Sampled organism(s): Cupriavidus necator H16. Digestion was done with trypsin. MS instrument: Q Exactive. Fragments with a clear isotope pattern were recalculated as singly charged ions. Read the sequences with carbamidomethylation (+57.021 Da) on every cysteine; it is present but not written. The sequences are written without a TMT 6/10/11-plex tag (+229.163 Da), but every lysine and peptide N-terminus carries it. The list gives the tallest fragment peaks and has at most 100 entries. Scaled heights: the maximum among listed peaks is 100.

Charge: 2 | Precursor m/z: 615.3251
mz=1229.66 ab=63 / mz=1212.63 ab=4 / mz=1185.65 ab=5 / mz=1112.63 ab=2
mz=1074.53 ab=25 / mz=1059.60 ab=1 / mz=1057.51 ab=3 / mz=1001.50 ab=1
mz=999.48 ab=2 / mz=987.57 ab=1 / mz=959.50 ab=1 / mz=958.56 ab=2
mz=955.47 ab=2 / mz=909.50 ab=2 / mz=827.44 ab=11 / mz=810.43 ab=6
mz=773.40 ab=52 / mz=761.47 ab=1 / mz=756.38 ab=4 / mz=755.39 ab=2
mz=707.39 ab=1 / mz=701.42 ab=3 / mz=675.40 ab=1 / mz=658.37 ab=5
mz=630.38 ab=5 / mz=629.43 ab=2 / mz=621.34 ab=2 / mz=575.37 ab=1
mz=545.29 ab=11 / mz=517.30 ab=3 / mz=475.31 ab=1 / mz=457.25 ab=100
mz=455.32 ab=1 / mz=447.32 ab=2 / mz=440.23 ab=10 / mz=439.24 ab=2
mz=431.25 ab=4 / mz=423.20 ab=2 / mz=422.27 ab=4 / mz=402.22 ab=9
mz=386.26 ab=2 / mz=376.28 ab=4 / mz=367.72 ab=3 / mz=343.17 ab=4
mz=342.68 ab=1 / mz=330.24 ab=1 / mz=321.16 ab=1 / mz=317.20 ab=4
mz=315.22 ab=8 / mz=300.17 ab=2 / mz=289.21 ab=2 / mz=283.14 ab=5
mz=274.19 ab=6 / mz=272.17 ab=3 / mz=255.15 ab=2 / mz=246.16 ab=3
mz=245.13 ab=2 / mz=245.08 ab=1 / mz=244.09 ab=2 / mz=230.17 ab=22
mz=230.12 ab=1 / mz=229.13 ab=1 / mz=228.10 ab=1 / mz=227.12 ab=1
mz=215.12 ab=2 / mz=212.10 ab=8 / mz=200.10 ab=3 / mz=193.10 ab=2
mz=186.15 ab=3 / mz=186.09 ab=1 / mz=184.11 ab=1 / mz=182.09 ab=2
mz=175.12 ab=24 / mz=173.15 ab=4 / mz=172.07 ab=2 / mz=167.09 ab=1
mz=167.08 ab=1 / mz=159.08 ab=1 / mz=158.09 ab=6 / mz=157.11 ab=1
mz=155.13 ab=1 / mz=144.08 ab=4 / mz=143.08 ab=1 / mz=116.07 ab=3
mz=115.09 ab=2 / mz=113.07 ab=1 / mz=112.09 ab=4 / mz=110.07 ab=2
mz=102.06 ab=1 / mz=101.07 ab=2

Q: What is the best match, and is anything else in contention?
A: {"SNNIDPNAR": "99%"}

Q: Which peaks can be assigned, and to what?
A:
imm. R-NH3: 112.09
y1-H2O: 157.11
y1-NH3: 158.09
y1: 175.12
PN-CO internal: 184.11
NA internal: 186.09
PN internal: 212.10
y4 2+: 229.13
whole tag: 230.17
y2: 246.16
PNA internal: 283.14
a1: 289.21
b1: 317.20
y3-NH3: 343.17
b2: 431.25
y4-H2O: 439.24
y4-NH3: 440.23
y4: 457.25
a3: 517.30
b3: 545.29
a4: 630.38
b4: 658.37
b5-H2O: 755.39
b5-NH3: 756.38
b5: 773.40
prec: 1229.66

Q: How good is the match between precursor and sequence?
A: Error -0.5 ppm vs. calculated m/z 615.3254.